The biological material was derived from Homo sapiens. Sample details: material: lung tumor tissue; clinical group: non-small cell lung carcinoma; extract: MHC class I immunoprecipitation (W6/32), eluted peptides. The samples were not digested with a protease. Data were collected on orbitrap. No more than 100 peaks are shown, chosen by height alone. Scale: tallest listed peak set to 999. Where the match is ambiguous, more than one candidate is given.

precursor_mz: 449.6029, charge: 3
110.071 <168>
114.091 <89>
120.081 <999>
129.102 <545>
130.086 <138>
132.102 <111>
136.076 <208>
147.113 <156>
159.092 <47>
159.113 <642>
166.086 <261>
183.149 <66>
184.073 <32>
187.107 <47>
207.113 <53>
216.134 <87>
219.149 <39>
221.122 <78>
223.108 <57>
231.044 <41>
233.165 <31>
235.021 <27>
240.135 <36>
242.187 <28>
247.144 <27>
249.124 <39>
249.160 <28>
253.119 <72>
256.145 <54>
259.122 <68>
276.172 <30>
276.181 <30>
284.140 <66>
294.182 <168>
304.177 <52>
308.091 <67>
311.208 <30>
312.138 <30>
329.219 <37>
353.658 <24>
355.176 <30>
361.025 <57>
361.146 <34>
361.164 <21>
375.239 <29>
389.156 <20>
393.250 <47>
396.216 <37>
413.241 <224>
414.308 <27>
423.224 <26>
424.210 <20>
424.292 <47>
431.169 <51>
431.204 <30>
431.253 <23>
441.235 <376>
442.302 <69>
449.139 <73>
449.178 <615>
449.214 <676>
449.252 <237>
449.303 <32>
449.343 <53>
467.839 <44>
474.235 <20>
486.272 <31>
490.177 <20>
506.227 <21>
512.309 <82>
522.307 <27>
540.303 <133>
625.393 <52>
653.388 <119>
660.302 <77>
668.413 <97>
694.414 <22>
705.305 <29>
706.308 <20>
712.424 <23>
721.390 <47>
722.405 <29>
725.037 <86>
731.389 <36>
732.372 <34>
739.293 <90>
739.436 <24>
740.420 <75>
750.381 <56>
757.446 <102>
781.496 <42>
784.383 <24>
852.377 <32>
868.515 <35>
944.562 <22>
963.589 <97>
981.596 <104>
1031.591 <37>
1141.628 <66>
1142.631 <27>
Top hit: RFHVLSKLLSF (0.99)
Molecular formula: C65H103N17O14 | Intensity explained: 34% | Bonds covered: 9 of 10 | Neutral mass: 1345.787 Da | Residues the ladder does not order: R1-F2
Peak assignments:
* 120.081 = imm F
* 441.235 = b3
* 166.086 = y1
* 413.241 = a3
* 110.071 = imm H
* 540.303 = b4
* 653.388 = b5
* 981.596 = b8
* 963.589 = b8-H2O
* 512.309 = a4
* 221.122 = b3^2+
* 740.420 = b6
* 253.119 = y2
* 442.302 = int LSKL
* 304.177 = b2
* 625.393 = a5
* 329.219 = int LSK
* 868.515 = b7
* 276.181 = a2
* 311.208 = int LSK-H2O
* 722.405 = b6-H2O
* 423.224 = b3-H2O
* 712.424 = a6
* 694.414 = y6
* 424.210 = b3-NH3